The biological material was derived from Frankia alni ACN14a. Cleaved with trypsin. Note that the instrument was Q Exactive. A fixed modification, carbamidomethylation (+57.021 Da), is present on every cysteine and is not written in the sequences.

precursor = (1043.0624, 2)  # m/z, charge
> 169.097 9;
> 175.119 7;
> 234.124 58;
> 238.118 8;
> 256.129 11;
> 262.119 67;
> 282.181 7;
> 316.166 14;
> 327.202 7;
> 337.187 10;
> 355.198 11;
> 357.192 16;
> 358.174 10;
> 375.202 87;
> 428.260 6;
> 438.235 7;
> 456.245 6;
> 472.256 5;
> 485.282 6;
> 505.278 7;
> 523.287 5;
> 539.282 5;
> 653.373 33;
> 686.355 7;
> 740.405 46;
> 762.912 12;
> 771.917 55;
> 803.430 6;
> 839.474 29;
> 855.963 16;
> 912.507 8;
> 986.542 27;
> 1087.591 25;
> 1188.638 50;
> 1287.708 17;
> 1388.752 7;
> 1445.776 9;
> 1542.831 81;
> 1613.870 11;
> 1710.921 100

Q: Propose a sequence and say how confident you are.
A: NFLPAPGTVTTFVSPAGPGVR (very strong, 99%)

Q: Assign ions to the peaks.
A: 175.119: y1 | 428.260: y4 | 485.282: y5 | 653.373: y7 | 740.405: y8 | 839.474: y9 | 986.542: y10 | 1087.591: y11 | 1188.638: y12 | 1287.708: y13 | 1388.752: y14 | 1445.776: y15 | 1542.831: y16 | 771.917: y16^2 | 1613.870: y17 | 1710.921: y18 | 855.963: y18^2 | 912.507: y19^2 | 262.119: b2 | 375.202: b3 | 472.256: b4 | 762.912: y16-H2O^2 | 357.192: b3-H2O | 358.174: b3-NH3 | 234.124: a2 | 169.097: internal-PA | 238.118: internal-PGT-H2O | 256.129: internal-PGT | 282.181: internal-LPA | 355.198: internal-PGTV | 456.245: internal-PGTVT | 523.287: internal-PAPGTV